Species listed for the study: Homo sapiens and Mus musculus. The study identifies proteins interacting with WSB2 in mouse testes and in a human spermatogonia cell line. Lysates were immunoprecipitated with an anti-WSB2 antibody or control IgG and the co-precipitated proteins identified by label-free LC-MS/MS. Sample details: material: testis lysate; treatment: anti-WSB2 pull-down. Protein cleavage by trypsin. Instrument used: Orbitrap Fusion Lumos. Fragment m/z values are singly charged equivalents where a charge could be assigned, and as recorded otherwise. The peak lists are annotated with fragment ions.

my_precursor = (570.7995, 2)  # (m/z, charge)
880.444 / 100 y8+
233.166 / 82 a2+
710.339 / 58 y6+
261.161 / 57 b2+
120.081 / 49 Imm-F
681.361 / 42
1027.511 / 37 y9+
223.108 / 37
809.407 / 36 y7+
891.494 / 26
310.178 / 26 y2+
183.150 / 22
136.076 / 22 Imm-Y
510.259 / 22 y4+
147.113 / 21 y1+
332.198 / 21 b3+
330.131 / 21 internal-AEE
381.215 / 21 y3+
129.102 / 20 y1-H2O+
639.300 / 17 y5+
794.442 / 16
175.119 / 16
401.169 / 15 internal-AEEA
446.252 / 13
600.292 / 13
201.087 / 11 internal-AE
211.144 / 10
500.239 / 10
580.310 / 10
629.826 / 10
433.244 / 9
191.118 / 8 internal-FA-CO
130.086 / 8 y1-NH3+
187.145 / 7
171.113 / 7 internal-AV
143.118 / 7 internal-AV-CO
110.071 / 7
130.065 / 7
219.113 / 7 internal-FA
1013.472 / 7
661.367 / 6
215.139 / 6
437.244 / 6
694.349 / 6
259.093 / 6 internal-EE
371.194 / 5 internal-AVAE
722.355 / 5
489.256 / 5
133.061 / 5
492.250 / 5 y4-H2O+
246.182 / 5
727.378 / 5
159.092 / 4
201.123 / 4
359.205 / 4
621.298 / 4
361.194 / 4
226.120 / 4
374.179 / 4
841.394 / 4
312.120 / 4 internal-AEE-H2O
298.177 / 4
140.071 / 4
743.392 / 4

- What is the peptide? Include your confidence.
  IFAVAEEAYK (firm)

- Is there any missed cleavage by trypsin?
  There are none.

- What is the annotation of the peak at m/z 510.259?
  At m/z 510.259: y4+, corresponding to the last 4 residues (EAYK), charge 1+.

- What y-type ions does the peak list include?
  y1, y2, y3, y4, y5, y6, y7, y8 and y9.

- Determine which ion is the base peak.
  Assignment for m/z 880.444: y8+, i.e. the last 8 residues (AVAEEAYK), charge 1+.